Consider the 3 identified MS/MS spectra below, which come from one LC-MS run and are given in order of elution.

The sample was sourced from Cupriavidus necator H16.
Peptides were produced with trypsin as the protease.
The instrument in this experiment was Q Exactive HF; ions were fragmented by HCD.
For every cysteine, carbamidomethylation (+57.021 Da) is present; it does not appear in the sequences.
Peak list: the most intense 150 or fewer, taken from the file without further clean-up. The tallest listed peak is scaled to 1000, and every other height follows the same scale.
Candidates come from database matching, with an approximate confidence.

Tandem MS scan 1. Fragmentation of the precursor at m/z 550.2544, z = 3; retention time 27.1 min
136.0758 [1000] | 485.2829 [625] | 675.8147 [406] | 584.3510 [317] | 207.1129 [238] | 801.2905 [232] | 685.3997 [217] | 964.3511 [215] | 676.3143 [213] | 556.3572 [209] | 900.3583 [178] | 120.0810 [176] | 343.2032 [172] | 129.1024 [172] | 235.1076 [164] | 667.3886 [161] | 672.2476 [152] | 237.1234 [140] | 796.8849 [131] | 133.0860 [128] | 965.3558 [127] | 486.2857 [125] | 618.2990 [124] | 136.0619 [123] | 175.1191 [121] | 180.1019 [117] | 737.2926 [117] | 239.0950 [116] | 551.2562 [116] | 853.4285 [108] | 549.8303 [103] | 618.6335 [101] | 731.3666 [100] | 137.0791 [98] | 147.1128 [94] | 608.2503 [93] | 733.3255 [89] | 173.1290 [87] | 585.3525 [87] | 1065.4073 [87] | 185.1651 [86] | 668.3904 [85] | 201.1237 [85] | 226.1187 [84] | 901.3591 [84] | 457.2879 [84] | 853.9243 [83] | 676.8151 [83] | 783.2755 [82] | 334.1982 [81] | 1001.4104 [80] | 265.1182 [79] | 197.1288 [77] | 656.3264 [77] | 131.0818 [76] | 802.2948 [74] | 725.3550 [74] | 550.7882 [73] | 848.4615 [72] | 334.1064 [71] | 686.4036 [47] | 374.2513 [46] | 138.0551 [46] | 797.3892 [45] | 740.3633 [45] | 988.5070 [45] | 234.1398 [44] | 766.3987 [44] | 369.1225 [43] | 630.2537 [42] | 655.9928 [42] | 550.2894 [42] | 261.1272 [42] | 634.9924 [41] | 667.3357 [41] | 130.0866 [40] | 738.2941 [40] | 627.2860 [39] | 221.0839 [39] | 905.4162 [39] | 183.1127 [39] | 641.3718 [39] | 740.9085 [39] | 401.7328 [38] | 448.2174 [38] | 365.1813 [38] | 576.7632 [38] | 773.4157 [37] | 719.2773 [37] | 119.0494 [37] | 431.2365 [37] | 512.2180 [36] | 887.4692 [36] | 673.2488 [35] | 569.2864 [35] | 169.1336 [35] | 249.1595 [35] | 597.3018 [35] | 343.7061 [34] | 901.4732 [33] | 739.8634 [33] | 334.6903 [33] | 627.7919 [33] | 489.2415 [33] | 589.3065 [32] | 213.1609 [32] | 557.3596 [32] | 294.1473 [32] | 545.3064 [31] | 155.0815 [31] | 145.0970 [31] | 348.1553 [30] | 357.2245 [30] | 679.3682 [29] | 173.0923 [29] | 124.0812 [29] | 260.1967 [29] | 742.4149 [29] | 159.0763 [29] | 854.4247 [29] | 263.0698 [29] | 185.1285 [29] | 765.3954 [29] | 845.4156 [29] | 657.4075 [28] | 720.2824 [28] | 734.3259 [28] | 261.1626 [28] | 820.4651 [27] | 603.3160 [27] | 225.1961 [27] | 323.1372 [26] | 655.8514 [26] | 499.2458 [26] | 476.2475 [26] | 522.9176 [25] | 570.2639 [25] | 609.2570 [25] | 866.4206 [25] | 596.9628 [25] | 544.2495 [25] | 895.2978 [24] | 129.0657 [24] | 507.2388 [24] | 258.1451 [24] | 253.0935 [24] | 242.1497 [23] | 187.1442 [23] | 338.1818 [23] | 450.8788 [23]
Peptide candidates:
#1 RLSQVTYECM[+15.9949]W[+31.9898]K (confidence 90%)
Error: +1.7 ppm; Backbone bonds with an ion: 9 of 11
Interpreted peaks: 147.1128 -> y1, 365.1813 -> y2, 512.2180 -> y3, 672.2476 -> y4, 801.2905 -> y5, 964.3511 -> y6, 1065.4073 -> y7, 357.2245 -> b3, 485.2829 -> b4, 584.3510 -> b5, 685.3997 -> b6, 343.2032 -> b6 2+, 848.4615 -> b7, 129.1024 -> y1-H2O, 130.0866 -> y1-NH3, 348.1553 -> y2-NH3, 448.2174 -> y3-CH4SO, 608.2503 -> y4-CH4SO, 737.2926 -> y5-CH4SO, 783.2755 -> y5-H2O, 900.3583 -> y6-CH4SO, 234.1398 -> b4-H2O 2+, 667.3886 -> b6-H2O, 334.1982 -> b6-H2O 2+, 334.6903 -> b6-NH3 2+, 457.2879 -> a4, 556.3572 -> a5, 657.4075 -> a6, 820.4651 -> a7, 544.2495 -> p-H2O 3+, 136.0758 -> imm Y, 137.0791 -> imm Y isotope, 343.7061 -> b6 2+ isotope, 486.2857 -> b4 isotope, 557.3596 -> a5 isotope, 585.3525 -> b5 isotope, 609.2570 -> y4-CH4SO isotope, 668.3904 -> b6-H2O isotope, 673.2488 -> y4 isotope, 686.4036 -> b6 isotope, 738.2941 -> y5-CH4SO isotope, 802.2948 -> y5 isotope, 901.3591 -> y6-CH4SO isotope, 965.3558 -> y6 isotope

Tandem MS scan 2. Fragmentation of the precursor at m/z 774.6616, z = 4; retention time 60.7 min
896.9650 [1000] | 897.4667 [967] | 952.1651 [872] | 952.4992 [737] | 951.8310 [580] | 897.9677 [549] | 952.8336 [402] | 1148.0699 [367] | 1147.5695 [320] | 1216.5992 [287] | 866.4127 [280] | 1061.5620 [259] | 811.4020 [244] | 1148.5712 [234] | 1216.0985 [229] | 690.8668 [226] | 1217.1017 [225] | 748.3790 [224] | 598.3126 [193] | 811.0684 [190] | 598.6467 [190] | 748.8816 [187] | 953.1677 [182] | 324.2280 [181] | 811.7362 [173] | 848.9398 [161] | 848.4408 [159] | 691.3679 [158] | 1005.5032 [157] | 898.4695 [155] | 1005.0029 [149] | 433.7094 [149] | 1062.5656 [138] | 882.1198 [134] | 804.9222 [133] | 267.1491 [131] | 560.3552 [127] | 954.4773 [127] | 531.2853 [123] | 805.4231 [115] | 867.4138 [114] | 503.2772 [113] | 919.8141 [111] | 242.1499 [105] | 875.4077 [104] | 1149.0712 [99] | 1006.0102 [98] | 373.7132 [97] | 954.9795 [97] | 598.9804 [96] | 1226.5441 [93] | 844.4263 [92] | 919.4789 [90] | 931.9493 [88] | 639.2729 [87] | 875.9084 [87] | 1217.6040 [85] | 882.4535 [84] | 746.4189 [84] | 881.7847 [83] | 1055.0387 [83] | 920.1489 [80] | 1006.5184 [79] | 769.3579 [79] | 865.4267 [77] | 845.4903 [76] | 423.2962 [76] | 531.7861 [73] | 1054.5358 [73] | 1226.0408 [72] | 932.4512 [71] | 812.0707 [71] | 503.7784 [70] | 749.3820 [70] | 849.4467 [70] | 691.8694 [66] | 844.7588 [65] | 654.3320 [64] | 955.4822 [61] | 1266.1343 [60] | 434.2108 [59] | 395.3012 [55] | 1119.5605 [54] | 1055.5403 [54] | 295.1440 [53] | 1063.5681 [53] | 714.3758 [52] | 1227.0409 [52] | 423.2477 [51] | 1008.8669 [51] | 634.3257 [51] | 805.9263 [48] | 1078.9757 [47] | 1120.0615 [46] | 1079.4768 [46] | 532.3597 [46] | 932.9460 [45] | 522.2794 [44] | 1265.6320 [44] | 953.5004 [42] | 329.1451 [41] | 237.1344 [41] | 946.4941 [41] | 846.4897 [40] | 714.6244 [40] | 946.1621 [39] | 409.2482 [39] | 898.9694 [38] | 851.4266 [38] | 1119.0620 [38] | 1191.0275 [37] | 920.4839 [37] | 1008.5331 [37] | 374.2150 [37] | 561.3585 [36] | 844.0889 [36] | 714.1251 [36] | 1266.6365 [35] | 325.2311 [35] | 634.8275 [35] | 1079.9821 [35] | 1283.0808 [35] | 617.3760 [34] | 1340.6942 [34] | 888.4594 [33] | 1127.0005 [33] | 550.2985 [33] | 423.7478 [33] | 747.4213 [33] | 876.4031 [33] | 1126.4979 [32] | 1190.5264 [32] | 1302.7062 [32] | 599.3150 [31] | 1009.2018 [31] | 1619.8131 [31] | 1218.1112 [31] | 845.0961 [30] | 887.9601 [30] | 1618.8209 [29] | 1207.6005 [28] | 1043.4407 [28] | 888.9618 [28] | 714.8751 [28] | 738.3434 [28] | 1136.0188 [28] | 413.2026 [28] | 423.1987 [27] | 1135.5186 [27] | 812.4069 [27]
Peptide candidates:
#1 AGLPLLVHGEVTDPSIDIFDREAVFIDR isolated at M+1 (confidence 99%)
Backbone bonds with an ion: 19 of 27
Interpreted peaks: 550.2985 -> y4, 503.2772 -> y8 2+, 634.3257 -> y10 2+, 690.8668 -> y11 2+, 748.3790 -> y12 2+, 804.9222 -> y13 2+, 848.4408 -> y14 2+, 896.9650 -> y15 2+, 598.3126 -> y15 3+, 954.4773 -> y16 2+, 1005.0029 -> y17 2+, 1054.5358 -> y18 2+, 1119.0620 -> y19 2+, 1147.5695 -> y20 2+, 1216.0985 -> y21 2+, 811.0684 -> y21 3+, 1265.6320 -> y22 2+, 844.0889 -> y22 3+, 881.7847 -> y23 3+, 919.4789 -> y24 3+, 951.8310 -> y25 3+, 714.1251 -> y25 4+, 1008.5331 -> y27 3+, 242.1499 -> b3, 1302.7062 -> b13, 887.9601 -> y15-H2O 2+, 237.1344 -> internal-VH, 324.2280 -> internal-LPL, 413.2026 -> internal-VTDP, 423.1987 -> internal-VHGE, 423.2962 -> internal-PLLV, 560.3552 -> internal-PLLVH, 617.3760 -> internal-PLLVHG, 325.2311 -> internal-LPL isotope, 503.7784 -> y8 2+ isotope, 561.3585 -> internal-PLLVH isotope, 598.6467 -> y15 3+ isotope, 598.9804 -> y15 3+ 2nd isotope, 599.3150 -> y15 3+ 3rd isotope, 634.8275 -> y10 2+ isotope, 691.3679 -> y11 2+ isotope, 691.8694 -> y11 2+ 2nd isotope, 714.3758 -> y25 4+ isotope, 714.6244 -> y25 4+ 2nd isotope, 714.8751 -> y25 4+ 3rd isotope, 748.8816 -> y12 2+ isotope, 749.3820 -> y12 2+ 2nd isotope, 805.4231 -> y13 2+ isotope, 805.9263 -> y13 2+ 2nd isotope, 811.4020 -> y21 3+ isotope, 811.7362 -> y21 3+ 2nd isotope, 812.0707 -> y21 3+ 3rd isotope, 844.4263 -> y22 3+ isotope, 844.7588 -> y22 3+ 2nd isotope, 845.0961 -> y22 3+ 3rd isotope, 848.9398 -> y14 2+ isotope, 849.4467 -> y14 2+ 2nd isotope, 882.1198 -> y23 3+ isotope, 882.4535 -> y23 3+ 2nd isotope, 888.4594 -> y15-H2O 2+ isotope, 888.9618 -> y15-H2O 2+ 2nd isotope, 897.4667 -> y15 2+ isotope, 897.9677 -> y15 2+ 2nd isotope, 898.4695 -> y15 2+ 3rd isotope, 919.8141 -> y24 3+ isotope, 920.1489 -> y24 3+ 2nd isotope, 920.4839 -> y24 3+ 3rd isotope, 952.1651 -> y25 3+ isotope, 952.4992 -> y25 3+ 2nd isotope, 952.8336 -> y25 3+ 3rd isotope, 954.9795 -> y16 2+ isotope, 955.4822 -> y16 2+ 2nd isotope, 1005.5032 -> y17 2+ isotope, 1006.0102 -> y17 2+ 2nd isotope, 1006.5184 -> y17 2+ 3rd isotope, 1008.8669 -> y27 3+ isotope, 1009.2018 -> y27 3+ 2nd isotope, 1055.0387 -> y18 2+ isotope, 1055.5403 -> y18 2+ 2nd isotope, 1119.5605 -> y19 2+ isotope, 1120.0615 -> y19 2+ 2nd isotope, 1148.0699 -> y20 2+ isotope, 1148.5712 -> y20 2+ 2nd isotope, 1149.0712 -> y20 2+ 3rd isotope, 1216.5992 -> y21 2+ isotope, 1217.1017 -> y21 2+ 2nd isotope, 1217.6040 -> y21 2+ 3rd isotope, 1266.1343 -> y22 2+ isotope, 1266.6365 -> y22 2+ 2nd isotope

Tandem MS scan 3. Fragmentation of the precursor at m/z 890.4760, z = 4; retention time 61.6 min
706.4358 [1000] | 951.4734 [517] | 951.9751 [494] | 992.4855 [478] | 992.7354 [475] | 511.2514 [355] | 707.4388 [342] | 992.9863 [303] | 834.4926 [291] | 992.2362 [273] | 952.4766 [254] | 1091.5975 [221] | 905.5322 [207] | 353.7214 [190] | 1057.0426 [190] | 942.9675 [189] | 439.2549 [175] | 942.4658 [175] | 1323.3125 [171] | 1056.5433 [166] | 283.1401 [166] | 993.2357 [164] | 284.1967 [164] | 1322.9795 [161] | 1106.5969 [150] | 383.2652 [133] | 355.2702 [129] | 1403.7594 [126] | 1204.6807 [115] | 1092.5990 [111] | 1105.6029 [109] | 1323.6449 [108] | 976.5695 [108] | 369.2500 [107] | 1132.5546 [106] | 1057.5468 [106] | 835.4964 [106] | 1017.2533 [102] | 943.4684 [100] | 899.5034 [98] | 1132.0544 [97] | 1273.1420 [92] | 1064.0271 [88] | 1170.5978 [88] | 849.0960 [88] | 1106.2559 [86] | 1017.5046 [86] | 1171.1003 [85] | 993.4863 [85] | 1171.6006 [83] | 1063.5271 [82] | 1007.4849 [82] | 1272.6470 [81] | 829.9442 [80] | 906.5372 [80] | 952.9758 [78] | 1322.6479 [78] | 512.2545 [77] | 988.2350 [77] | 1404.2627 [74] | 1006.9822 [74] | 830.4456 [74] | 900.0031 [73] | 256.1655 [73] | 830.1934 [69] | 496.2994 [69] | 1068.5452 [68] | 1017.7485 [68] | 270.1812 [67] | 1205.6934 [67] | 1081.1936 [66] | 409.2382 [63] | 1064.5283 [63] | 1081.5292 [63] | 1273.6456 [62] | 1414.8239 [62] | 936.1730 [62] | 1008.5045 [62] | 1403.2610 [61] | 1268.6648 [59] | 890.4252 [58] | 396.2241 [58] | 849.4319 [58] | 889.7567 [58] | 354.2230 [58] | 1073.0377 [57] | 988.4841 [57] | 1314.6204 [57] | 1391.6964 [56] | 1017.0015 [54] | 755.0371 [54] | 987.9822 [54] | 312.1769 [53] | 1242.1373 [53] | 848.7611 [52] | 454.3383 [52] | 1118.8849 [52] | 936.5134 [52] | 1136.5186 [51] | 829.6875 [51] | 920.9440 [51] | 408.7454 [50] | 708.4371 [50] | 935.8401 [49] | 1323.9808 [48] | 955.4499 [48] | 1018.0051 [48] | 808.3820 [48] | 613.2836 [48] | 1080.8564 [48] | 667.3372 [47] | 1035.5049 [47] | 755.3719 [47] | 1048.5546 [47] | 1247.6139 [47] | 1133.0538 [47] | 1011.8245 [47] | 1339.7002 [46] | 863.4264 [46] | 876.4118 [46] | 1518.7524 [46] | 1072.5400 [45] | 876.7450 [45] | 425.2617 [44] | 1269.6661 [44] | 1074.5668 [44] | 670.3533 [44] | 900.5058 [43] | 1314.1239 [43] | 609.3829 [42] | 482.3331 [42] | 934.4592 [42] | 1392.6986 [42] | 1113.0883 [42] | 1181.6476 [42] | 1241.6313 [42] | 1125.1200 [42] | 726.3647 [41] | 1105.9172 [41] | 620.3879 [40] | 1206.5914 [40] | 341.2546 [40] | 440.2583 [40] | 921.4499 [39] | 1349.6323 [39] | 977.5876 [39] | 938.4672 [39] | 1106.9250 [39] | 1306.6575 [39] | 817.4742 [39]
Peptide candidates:
#1 LEPGQLDPAEFLIEAHPASQPLLDAAQPLALHR isolated at M+1 (confidence 90%)
Backbone bonds with an ion: 15 of 32
Interpreted peaks: 312.1769 -> y2, 425.2617 -> y3, 496.2994 -> y4, 609.3829 -> y5, 706.4358 -> y6, 353.7214 -> y6 2+, 834.4926 -> y7, 905.5322 -> y8, 976.5695 -> y9, 1091.5975 -> y10, 1204.6807 -> y11, 1414.8239 -> y13, 899.5034 -> y17 2+, 1403.2610 -> y26 2+, 935.8401 -> y26 3+, 1105.9172 -> y31 3+, 829.6875 -> y31 4+, 1008.5045 -> b19 2+, 1072.5400 -> b20 2+, 817.4742 -> y7-NH3, 409.2382 -> y7-NH3 2+, 1074.5668 -> y10-NH3, 1063.5271 -> b20-H2O 2+, 283.1401 -> internal-PGQ, 396.2241 -> internal-PGQL, 439.2549 -> internal-PLLD, 511.2514 -> internal-PGQLD, 354.2230 -> y6 2+ isotope, 440.2583 -> internal-PLLD isotope, 512.2545 -> internal-PGQLD isotope, 707.4388 -> y6 isotope, 708.4371 -> y6 2nd isotope, 829.9442 -> y31 4+ isotope, 830.1934 -> y31 4+ 2nd isotope, 830.4456 -> y31 4+ 3rd isotope, 835.4964 -> y7 isotope, 900.0031 -> y17 2+ isotope, 900.5058 -> y17 2+ 2nd isotope, 906.5372 -> y8 isotope, 936.1730 -> y26 3+ isotope, 936.5134 -> y26 3+ 2nd isotope, 1064.0271 -> b20-H2O 2+ isotope, 1064.5283 -> b20-H2O 2+ 2nd isotope, 1073.0377 -> b20 2+ isotope, 1092.5990 -> y10 isotope, 1106.2559 -> y31 3+ isotope, 1106.5969 -> y31 3+ 2nd isotope, 1106.9250 -> y31 3+ 3rd isotope, 1205.6934 -> y11 isotope, 1403.7594 -> y26 2+ isotope, 1404.2627 -> y26 2+ 2nd isotope